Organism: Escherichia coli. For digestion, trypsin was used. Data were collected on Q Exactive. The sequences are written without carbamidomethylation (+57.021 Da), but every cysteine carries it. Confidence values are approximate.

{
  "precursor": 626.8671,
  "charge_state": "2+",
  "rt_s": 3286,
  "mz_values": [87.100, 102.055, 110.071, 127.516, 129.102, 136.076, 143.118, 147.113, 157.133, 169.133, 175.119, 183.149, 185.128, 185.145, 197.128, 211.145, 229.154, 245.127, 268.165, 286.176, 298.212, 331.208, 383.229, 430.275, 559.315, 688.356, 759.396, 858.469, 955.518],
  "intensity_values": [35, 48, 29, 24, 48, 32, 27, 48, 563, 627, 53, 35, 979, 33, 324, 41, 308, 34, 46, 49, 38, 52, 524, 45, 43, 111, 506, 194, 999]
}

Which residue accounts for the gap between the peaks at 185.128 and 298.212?
The interval measures 113.084 and matches leucine or isoleucine (L/I), residue mass 113.084.

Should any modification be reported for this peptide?
No, none.

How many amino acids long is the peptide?
12 amino acid residues.

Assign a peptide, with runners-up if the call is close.
1) AIIPVAEEVGVR (confident, 99%)

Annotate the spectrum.
102.06: imm E, 157.13: a2, 169.13: int. PV-CO, 175.12: y1, 183.15: int. IP-CO, 185.13: b2, 197.13: int. PV, 211.15: int. IP, 268.17: int. PVA, 298.21: b3, 331.21: y3, 430.28: y4, 559.32: y5, 688.36: y6, 759.40: y7, 858.47: y8, 955.52: y9